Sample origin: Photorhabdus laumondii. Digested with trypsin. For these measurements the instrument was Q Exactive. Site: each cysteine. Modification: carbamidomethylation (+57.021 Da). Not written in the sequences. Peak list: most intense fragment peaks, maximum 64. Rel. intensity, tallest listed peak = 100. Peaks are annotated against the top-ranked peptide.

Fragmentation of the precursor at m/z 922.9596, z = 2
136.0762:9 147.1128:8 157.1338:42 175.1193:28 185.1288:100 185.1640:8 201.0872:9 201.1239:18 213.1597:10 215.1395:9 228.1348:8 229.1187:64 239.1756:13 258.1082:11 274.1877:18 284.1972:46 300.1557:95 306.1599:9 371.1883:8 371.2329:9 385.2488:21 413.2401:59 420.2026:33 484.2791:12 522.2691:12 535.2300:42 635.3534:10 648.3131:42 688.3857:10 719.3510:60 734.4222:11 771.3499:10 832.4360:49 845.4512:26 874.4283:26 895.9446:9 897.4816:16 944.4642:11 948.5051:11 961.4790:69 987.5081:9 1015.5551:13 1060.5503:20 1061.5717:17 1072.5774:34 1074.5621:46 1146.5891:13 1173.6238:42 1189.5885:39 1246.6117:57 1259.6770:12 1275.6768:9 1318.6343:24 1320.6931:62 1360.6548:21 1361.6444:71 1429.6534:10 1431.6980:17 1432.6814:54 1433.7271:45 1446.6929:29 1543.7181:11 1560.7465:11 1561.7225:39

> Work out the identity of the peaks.
- b3, 300.16
- b2, 229.12
- y9, 1189.59
- y11, 1446.69
- y1, 175.12
- y10, 1318.63
- y8, 1060.55
- a2, 201.12
- y7, 897.48
- y4, 522.27
- y6, 734.42
- y11-NH3, 1429.65
- y5, 635.35
- imm Y, 136.08

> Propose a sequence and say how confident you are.
LDAVQEEYYVIFAER
Match probability: 0.99
Not ruled out: none
Further peaks fit a co-eluting peptide: ALVEANGDIELAIDNMR (2+, m/z 922.46): b2 185.13, b3 284.20, y2 306.16, b4 413.24, y3 420.20, b5 484.28, y4 535.23, y5 648.31, y6 719.35, y7 832.44, y8 961.48, y9 1074.56, y11 1246.61, y12 1360.65, y13 1431.70, y14 1560.75